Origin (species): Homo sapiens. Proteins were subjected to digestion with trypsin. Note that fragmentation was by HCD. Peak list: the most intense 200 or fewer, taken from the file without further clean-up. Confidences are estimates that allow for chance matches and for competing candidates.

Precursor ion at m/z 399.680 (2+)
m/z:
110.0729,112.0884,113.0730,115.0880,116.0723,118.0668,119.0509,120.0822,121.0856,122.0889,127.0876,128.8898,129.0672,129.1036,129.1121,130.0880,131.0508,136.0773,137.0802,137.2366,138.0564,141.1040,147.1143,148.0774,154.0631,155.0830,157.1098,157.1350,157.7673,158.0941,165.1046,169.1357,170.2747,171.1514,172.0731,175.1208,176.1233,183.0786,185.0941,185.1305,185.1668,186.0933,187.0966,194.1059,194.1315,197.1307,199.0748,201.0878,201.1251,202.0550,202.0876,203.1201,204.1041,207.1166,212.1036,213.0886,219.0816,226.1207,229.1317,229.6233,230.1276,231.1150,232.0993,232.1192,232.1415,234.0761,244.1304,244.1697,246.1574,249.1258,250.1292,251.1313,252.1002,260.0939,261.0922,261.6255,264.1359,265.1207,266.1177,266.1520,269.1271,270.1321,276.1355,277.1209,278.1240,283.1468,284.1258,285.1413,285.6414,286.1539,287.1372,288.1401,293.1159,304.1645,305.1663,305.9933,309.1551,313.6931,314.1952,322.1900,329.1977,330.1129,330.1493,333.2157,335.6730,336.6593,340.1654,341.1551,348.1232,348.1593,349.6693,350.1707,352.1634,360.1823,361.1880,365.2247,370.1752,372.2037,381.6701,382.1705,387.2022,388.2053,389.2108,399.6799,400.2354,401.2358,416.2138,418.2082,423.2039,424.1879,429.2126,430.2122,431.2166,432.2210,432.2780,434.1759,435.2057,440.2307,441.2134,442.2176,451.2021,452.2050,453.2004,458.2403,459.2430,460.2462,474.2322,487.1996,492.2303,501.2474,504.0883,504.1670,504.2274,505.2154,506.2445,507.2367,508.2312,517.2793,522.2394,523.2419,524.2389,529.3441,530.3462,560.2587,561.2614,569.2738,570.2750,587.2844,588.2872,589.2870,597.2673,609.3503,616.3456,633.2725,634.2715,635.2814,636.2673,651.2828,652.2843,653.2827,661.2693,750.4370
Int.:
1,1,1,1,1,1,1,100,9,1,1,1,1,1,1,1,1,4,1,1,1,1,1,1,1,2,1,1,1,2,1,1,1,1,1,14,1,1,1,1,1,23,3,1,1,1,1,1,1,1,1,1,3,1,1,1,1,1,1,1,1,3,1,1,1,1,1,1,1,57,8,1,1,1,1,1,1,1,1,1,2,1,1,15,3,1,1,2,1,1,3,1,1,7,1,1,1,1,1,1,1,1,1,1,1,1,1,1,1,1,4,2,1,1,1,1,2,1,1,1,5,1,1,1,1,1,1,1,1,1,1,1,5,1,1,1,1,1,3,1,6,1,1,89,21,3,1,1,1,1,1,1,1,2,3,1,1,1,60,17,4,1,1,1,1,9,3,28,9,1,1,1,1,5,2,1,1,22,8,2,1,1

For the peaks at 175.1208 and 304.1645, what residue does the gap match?
Gap: 129.0437 | Match: glutamate (E) | Residue mass: 129.0426

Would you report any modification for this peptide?
The answer is yes: oxidation on M4.

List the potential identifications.
FEAM[+15.9949]ER, secure

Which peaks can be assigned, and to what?
- 120.0822: Imm-F
- 458.2403: y4-64
- 522.2394: y4
- 249.1258: a2
- 587.2844: y5-64
- 651.2828: y5
- 459.2430: y4-64 M+1
- 523.2419: y4 M+1
- 277.1209: b2
- 175.1208: y1
- 588.2872: y5-64 M+1
- 121.0856: Imm-F M+1
- 250.1292: a2 M+1
- 652.2843: y5 M+1
- 304.1645: y2
- 451.2021: y3
- 387.2022: y3-64
- 633.2725: y5-18
- 460.2462: y4-64 M+2
- 278.1240: b2 M+1
- 287.1372: y2-17
- 653.2827: y5 M+2
- 634.2715: y5-18 M+1
- 158.0941: y1-17
- 505.2154: y4-17
- 589.2870: y5-64 M+2
- 452.2050: y3 M+1
- 504.2274: y4-18
- 330.1129: int(EAM[+15.9949]-18)
- 286.1539: y2-18
- 305.1663: y2 M+1
- 176.1233: y1 M+1
- 388.2053: y3-64 M+1
- 348.1593: b3
- 219.0816: int(AM[+15.9949])
- 229.6233: y4-64^2
- 434.1759: y3-17
- 157.1098: y1-18
- 112.0884: Imm-R-17
- 183.0786: int(EA-18)
- 348.1232: int(EAM[+15.9949])
- 201.0878: int(EA)
- 251.1313: a2 M+2
- 330.1493: b3-18
- 399.6799: prec^2
- 288.1401: y2-17 M+1
- 389.2108: y3-64 M+2
- 230.1276: y4-64^2 M+1
- 261.6255: y4^2
- 122.0889: Imm-F M+2

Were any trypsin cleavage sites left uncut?
No missed sites.